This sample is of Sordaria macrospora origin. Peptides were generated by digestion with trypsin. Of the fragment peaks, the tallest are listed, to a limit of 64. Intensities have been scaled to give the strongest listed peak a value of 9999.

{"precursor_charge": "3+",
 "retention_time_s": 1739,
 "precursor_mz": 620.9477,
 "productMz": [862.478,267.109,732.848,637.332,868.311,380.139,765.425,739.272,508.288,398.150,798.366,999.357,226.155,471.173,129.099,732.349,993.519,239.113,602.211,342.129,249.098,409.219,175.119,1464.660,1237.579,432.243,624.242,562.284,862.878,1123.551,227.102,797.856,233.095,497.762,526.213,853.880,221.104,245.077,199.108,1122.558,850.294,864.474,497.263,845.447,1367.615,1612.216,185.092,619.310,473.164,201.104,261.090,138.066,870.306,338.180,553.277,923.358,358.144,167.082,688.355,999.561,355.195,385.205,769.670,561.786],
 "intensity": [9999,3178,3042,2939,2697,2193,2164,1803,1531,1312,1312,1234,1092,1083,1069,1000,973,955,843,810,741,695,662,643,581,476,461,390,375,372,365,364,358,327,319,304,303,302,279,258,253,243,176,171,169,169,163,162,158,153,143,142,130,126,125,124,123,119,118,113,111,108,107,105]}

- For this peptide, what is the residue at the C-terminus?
  That is arginine (R).

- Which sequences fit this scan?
  HEMPEDEMPKEVAYR, 99%

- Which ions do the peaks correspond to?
  y1 175.119, y2 338.180, y3 409.219, y4 508.288, y5 637.332, y6 765.425, y7 862.478, y8 993.519, y8^2+ 497.263, y9 1122.558, y9^2+ 561.786, y10 1237.579, y12^2+ 732.349, y13^2+ 797.856, b2 267.109, b3 398.150, b5 624.242, b6 739.272, b7 868.311, b8 999.357, y7-17 845.447, y9-17^2+ 553.277, y14-17^2+ 853.880, b2-18 249.098, b3-18 380.139, b7-18 850.294, a2 239.113, PE-28 internal 199.108, PK internal 226.155, PE internal 227.102, EM-28 internal 233.095, ED internal 245.077, EM internal 261.090, PED internal 342.129, PKE internal 355.195, EMP internal 358.144, PEDE internal 471.173, PEDEM internal 602.211

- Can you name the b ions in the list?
  b2, b3, b5, b6, b7 and b8.